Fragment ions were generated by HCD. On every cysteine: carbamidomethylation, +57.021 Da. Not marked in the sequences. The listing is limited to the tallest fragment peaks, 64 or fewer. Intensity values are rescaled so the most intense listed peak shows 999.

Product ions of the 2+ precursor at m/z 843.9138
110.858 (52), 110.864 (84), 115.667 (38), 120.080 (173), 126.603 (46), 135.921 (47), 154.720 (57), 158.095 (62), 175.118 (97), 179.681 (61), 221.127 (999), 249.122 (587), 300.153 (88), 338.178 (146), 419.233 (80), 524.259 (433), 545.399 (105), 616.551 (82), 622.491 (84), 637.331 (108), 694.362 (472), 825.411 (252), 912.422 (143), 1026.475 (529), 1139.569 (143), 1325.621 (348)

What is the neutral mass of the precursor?
1685.813 Da, from (m/z − 1.00728) × 2.

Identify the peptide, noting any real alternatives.
TFIGELNSMGIWYR
Confidence: 99%

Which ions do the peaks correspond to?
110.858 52 unassigned
110.864 84 unassigned
115.667 38 unassigned
120.080 173 immonium F
126.603 46 unassigned
135.921 47 unassigned
154.720 57 unassigned
158.095 62 unassigned
175.118 97 y1
179.681 61 unassigned
221.127 999 a2
249.122 587 b2
300.153 88 IGE internal
338.178 146 y2
419.233 80 unassigned
524.259 433 y3
545.399 105 unassigned
616.551 82 unassigned
622.491 84 unassigned
637.331 108 unassigned
694.362 472 y5
825.411 252 y6
912.422 143 y7
1026.475 529 y8
1139.569 143 y9
1325.621 348 y11

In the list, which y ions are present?
y1, y2, y3, y5, y6, y7, y8, y9 and y11.

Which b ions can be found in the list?
b2.

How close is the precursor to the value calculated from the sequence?
A theoretical m/z of 843.9191 puts the error at -6.2 ppm.

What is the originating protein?
Multivesicular body subunit 12B (MVB12B, Q9H7P6), residues 177 to 190.